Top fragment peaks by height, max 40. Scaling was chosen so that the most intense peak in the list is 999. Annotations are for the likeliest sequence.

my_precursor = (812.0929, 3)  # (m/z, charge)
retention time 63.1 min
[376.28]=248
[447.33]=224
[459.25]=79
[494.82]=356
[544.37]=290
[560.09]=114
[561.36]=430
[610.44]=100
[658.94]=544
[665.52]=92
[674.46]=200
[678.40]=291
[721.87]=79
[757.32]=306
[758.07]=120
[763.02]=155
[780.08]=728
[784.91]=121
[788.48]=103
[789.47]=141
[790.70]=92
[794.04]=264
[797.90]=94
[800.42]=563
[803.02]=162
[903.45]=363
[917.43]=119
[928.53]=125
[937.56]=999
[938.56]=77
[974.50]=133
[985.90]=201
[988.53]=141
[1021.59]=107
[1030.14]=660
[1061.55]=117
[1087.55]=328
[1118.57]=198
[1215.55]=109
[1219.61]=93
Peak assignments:
376.28: y1+
447.33: y2+
459.25: b6++
494.82: b7++
544.37: y3-NH3+ or b8++
560.09: y9++
561.36: y3+
610.44: y10++
658.94: b10++
665.52: y11-H2O++
674.46: y4+
678.40: b11-H2O++
721.87: b12-H2O++
757.32: b13-H2O++
788.48: y5+
789.47: b5+
903.45: y6+
917.43: b6+
928.53: b16-H2O++ or y16-H2O++
937.56: y16++ or b16++
974.50: y7+
988.53: b7+
1030.14: b18++
1061.55: y8+
1087.55: b8+
1118.57: y9+
1215.55: b9+
1219.61: y10+
Proposed peptide: [+229.1629]-SPM[+15.9949]VEQAVQTGSADNLNAK[+229.1629] (near certain)
Formula: C96[13C]8H174N26[15N]2O36S | Theoretical neutral mass: 2433.2575 Da | Precursor mass error: -0.3 ppm | Bonds covered: 14 of 18 | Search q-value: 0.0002 | Protein's organism: Homo sapiens | Order taken from the database: S1-E5

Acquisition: Sample source (organism): Homo sapiens. Recorded for this sample: fraction: 17. Proteins were subjected to digestion with trypsin. Spectra were recorded on Orbitrap Fusion Lumos using CID fragmentation. Fragment m/z values are accurate only to about 0.5.